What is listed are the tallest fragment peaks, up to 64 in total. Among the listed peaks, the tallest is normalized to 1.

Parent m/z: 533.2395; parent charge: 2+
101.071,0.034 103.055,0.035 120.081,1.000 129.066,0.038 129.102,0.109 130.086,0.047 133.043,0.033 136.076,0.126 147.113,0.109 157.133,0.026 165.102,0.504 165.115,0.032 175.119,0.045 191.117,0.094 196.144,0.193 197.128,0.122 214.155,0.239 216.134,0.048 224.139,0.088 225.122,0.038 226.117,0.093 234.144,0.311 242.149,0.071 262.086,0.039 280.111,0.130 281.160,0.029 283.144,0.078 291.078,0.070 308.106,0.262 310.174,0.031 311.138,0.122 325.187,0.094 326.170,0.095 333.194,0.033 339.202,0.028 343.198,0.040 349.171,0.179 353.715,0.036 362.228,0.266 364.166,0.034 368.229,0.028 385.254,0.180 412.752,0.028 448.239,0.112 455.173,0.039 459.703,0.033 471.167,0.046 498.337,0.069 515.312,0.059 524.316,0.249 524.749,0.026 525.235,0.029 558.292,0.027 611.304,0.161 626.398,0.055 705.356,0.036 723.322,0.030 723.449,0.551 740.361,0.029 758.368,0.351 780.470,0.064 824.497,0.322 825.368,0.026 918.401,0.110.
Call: FC(cam)FYVDSK, 0.99
PTMs: carbamidomethylation on C2
Molecular formula: C50H68N10O14S
Intensity explained: 43%
Bonds covered: 7 of 7
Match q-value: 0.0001
Neutral mass: 1064.464 Da
Labelled peaks: 147.11 -> y1 | 234.14 -> y2 | 349.17 -> y3 | 448.24 -> y4 | 611.30 -> y5 | 758.37 -> y6 | 918.40 -> y7 | 459.70 -> y7²⁺ | 308.11 -> b2 | 455.17 -> b3 | 129.10 -> y1-H2O | 130.09 -> y1-NH3 | 216.13 -> y2-H2O | 740.36 -> y6-H2O | 280.11 -> a2 | 471.17 -> int C(cam)FY | 525.24 -> int FYVD | 120.08 -> immonium F | 133.04 -> immonium C(cam) | 136.08 -> immonium Y

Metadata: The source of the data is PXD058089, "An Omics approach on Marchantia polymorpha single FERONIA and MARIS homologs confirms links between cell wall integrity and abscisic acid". Taxon: Marchantia polymorpha. The sample: run type: fraction series; material: thallus with rhizoids; pooled conditions: Tak-1, Tak-2, Mpfer-1, Mpmri-1; extract: strong cation exchange fractionation; fraction: SCX fraction 7. The protease here was trypsin. Spectra from Q Exactive Plus, fragmentation method HCD.